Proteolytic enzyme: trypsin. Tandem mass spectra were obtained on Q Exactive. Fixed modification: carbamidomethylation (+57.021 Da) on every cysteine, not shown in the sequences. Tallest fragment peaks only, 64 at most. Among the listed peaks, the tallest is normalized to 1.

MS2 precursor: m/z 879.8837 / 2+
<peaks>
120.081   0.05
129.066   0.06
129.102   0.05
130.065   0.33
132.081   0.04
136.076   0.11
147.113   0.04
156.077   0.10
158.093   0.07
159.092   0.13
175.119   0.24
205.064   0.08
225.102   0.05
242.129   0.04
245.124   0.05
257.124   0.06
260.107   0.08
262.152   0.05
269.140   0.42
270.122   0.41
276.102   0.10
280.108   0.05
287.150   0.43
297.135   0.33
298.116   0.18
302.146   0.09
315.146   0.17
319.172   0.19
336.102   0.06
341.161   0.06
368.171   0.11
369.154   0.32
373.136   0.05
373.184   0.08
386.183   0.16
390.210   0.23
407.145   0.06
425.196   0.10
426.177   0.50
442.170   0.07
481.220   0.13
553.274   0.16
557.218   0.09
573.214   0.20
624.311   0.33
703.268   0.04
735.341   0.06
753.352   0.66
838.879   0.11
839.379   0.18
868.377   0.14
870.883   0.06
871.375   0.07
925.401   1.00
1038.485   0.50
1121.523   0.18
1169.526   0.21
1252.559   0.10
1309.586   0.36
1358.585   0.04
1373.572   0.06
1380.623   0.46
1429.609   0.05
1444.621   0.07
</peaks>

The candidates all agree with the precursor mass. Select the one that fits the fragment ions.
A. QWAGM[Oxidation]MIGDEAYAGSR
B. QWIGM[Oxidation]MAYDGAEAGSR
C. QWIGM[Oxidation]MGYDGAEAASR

QWAGM[Oxidation]MIGDEAYAGSR, labeled A.

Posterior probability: 98%
Peak identities:
| m/z | ion |
|---|---|
| 925.401 | y_9 |
| 753.352 | y_7 |
| 426.177 | b_4-NH3 |
| 1038.485 | y_10 |
| 1380.623 | y_14-CH4SO |
| 287.150 | a_2 |
| 1309.586 | y_13-CH4SO |
| 297.135 | b_2-H2O |
| 624.311 | y_6 |
| 369.154 | b_3-NH3 |
| 175.119 | y_1 |
| 390.210 | y_4 |
| 1169.526 | y_11 |
| 573.214 | b_5-NH3 |
| 319.172 | y_3 |
| 298.116 | b_2-NH3 |
| 315.146 | b_2 |
| 553.274 | y_5 |
| 386.183 | b_3 |
| 868.377 | y_8 |
| 159.092 | W immonium |
| 136.076 | Y immonium |
| 368.171 | b_3-H2O |
| 276.102 | internal-AGM[Oxidation] |
| 1252.559 | y_12-CH4SO |
| 425.196 | b_4-H2O |
| 302.146 | y_3-NH3 |
| 373.184 | y_4-NH3 |
| 205.064 | internal-GM[Oxidation] |
| 158.093 | y_1-NH3 |
| 1444.621 | y_14 |
| 871.375 | prec-NH3 2+ |
| 1373.572 | y_13 |
| 336.102 | internal-GM[Oxidation]M |
| 735.341 | y_7-H2O |
| 129.066 | internal-AG |
| 870.883 | prec-H2O 2+ |
| 262.152 | y_2 |
| 245.124 | y_2-NH3 |
| 373.136 | internal-GDEA |
| 703.268 | b_6-H2O |